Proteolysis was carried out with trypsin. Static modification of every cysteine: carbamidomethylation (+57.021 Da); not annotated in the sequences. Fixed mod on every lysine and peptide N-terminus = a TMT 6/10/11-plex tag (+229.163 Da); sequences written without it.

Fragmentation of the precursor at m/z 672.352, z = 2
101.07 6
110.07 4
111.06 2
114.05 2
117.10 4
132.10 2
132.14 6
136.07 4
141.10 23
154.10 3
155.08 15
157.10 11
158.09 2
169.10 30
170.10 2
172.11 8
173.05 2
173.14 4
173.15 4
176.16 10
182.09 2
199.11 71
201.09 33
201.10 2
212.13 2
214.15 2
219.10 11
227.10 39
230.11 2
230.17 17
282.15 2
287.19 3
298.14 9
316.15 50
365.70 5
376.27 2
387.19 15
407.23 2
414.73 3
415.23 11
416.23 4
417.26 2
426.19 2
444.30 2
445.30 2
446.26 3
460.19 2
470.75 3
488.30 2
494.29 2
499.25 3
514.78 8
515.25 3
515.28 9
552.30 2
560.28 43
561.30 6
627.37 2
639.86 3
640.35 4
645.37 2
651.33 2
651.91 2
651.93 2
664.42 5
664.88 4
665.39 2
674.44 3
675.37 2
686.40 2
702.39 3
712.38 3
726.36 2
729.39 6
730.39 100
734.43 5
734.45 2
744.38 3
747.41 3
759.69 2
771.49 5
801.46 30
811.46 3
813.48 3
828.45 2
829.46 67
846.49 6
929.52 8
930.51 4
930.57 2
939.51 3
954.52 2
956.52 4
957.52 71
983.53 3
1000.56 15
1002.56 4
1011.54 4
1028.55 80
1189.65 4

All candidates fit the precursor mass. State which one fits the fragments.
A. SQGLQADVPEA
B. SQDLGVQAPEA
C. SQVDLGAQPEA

The answer is B.

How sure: very high
Peak annotations: y2 219.10, y3 316.15, y4 387.19, y5 515.25, b3 560.28, b5 730.39, b6 829.46, b7 957.52, b8 1028.55, y2-H2O 201.09, y3-H2O 298.14, b5-H2O 712.38, b6-H2O 811.46, b7-H2O 939.51, b8-NH3 1011.54, a2 417.26, a5 702.39, a6 801.46, a7 929.52, a8 1000.56, internal AP-CO 141.10, internal GV 157.10, internal AP 169.10, internal PE-CO 199.11, internal PE 227.10, Imm-Q 101.07, cleaved tag 230.17